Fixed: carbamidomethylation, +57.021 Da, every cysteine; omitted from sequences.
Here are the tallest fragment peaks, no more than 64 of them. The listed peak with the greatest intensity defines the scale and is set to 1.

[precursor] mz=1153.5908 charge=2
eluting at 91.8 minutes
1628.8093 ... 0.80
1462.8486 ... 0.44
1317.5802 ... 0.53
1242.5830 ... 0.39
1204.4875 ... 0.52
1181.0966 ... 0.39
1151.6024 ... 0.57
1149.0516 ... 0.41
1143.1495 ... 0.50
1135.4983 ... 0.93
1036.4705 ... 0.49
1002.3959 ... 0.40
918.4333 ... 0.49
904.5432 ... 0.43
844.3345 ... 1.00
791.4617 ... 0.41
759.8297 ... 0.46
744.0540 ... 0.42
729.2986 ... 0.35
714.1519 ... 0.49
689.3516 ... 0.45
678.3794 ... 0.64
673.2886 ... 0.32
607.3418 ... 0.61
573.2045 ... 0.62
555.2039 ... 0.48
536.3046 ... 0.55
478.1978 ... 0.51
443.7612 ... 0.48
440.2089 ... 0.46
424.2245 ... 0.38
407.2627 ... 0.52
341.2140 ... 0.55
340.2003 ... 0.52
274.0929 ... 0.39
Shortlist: {"(+26.02)-SQDSEVGDGTTTVVLLAAEFLK": 0.85, "something unlisted": 0.15}
Mods: an acetaldehyde adduct on the N-terminus
Calculated mass: 2305.1689 Da
Mass error: -0.8 ppm
Bonds covered: 10 of 21
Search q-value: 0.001
Organism: Arabidopsis thaliana
Precursor neutral mass: 2305.167 Da
Order not fixed by the main ion series: S1-G7, G9-T10, F20-K22
Peaks accounted for: {"y3": 407.2627, "y4": 536.3046, "y5": 607.3418, "y6": 678.3794, "y7": 791.4617, "y8": 904.5432, "y14": 1462.8486, "b7": 729.2986, "b8": 844.3345, "b10": 1002.3959, "b12": 1204.4875, "b16": 1628.8093, "b5-H2O": 555.2039}

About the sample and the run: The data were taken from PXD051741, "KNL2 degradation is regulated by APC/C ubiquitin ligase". Species sampled: Arabidopsis thaliana. Sample details: extract: IgG bead affinity purification, in-gel tryptic digest. The sample was digested using trypsin. Instrument used: maXis.